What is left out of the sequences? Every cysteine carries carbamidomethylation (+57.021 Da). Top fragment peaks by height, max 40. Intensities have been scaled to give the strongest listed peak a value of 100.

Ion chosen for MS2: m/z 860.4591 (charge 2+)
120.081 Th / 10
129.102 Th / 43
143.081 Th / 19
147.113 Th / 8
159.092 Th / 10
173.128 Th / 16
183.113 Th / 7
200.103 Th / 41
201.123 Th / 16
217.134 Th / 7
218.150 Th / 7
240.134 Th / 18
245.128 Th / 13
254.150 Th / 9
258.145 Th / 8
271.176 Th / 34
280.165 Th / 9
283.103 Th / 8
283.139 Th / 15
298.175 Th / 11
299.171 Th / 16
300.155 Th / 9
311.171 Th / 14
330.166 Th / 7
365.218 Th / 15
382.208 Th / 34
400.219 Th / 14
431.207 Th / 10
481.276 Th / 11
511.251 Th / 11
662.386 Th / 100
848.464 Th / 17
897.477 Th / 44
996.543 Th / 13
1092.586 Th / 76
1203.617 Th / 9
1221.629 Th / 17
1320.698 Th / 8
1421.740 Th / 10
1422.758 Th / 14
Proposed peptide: AAGVTVEPFWPSLFAK (prob. 0.99)
Chemical formula: C84H122N18O21
Calculated mass: 1718.9032 Da
Mass error: +0.3 ppm
Matched intensity: 79%
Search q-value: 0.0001
Protein: Large ribosomal subunit protein P1 (RPLP1, A0A671WN82)
Residues: 34-49
Observed mass: 1718.904 Da
Residues the ladder does not order: P8-F9, P11-L13
Peak identities: 120.081 [imm. F] | 129.102 [y1-H2O] | 143.081 [b2] | 147.113 [y1] | 159.092 [imm. W] | 200.103 [b3] | 201.123 [y2-NH3] | 217.134 [int. PF-CO] | 218.150 [y2] | 240.134 [int. GVT-H2O] | 245.128 [int. PF] | 258.145 [int. GVT] | 271.176 [a4] | 280.165 [int. PSL-H2O] | 298.175 [int. PSL] | 299.171 [b4] | 330.166 [int. TVE] | 365.218 [y3] | 382.208 [b5-H2O] | 400.219 [b5] | 431.207 [int. PFW] | 481.276 [b6-H2O] | 662.386 [y6] | 848.464 [y7] | 1092.586 [y9] | 1203.617 [y10-H2O] | 1221.629 [y10] | 1320.698 [y11] | 1421.740 [y12]

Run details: The sample is from Sparus aurata. Sample conditions: material: liver; trial: net handling; time: 45 days. Digestion protease: trypsin. The data come from Q Exactive.